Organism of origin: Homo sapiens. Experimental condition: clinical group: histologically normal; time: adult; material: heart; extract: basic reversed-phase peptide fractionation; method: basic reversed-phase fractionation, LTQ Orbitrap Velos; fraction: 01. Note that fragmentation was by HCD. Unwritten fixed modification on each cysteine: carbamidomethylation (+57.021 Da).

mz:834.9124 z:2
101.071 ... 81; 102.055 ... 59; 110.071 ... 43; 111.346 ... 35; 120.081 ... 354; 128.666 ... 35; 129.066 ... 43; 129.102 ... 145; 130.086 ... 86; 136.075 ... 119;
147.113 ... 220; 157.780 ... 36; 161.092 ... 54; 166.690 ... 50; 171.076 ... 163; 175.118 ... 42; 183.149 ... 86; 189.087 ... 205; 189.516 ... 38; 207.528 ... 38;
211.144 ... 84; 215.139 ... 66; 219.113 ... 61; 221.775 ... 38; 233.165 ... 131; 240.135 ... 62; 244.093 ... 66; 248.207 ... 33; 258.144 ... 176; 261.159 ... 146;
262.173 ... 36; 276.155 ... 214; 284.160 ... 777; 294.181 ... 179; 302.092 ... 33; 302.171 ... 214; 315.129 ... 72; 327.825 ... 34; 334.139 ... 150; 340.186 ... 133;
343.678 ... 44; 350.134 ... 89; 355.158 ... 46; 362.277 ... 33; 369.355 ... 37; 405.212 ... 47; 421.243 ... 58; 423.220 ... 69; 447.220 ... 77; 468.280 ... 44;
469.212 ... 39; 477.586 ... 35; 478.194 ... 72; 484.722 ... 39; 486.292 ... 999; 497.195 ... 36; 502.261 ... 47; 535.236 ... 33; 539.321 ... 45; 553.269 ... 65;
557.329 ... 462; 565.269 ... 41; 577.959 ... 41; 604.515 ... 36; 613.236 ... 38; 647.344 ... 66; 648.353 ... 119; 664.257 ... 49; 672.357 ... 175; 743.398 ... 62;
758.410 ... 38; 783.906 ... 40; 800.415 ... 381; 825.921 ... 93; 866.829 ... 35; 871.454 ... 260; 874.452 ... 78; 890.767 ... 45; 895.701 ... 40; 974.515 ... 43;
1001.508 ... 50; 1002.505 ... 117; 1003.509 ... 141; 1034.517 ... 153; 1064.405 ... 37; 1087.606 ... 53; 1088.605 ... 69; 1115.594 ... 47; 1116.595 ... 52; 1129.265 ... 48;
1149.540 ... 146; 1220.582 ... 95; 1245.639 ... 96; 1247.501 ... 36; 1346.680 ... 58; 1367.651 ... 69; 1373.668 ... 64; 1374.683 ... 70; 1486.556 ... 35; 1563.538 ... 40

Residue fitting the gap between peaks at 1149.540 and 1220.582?
The difference is 71.042, which corresponds to alanine (A), residue mass 71.037.

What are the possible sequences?
STLFAN(+0.98)YAGADAPIEK
Match confidence: firm, 99%

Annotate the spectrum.
mz,ion
101.071,int(AG-CO)
102.055,imm E
120.081,imm F
129.066,int(AG)
129.102,y1-H2O
130.086,y1-NH3
136.075,imm Y
147.113,y1
161.092,a2
171.076,b2-H2O
183.149,int(PI-CO)
189.087,b2
211.144,int(PI)
215.139,int(TL)
219.113,int(FA)
233.165,int(LF-CO)
244.093,int(GAD)
258.144,y2-H2O
261.159,int(LF)
276.155,y2
284.160,b3-H2O
302.171,b3
315.129,int(AGAD)
334.139,int(FAN(+0.98))
340.186,int(PIE)
350.134,int(AN(+0.98)Y)
355.158,int(ADAP)
468.280,y4-H2O
486.292,y4
502.261,b5-H2O
539.321,y5-H2O
557.329,y5
672.357,y6
743.398,y7
800.415,y8
871.454,y9
1034.517,y10
1149.540,y11
1220.582,y12
1367.651,y13

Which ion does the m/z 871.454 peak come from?
Identity of m/z 871.454: y9 - the last 9 residues (AGADAPIEK), charge 1+.

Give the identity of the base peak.
m/z 486.292 represents y4, namely the last 4 residues (PIEK), charge 1+.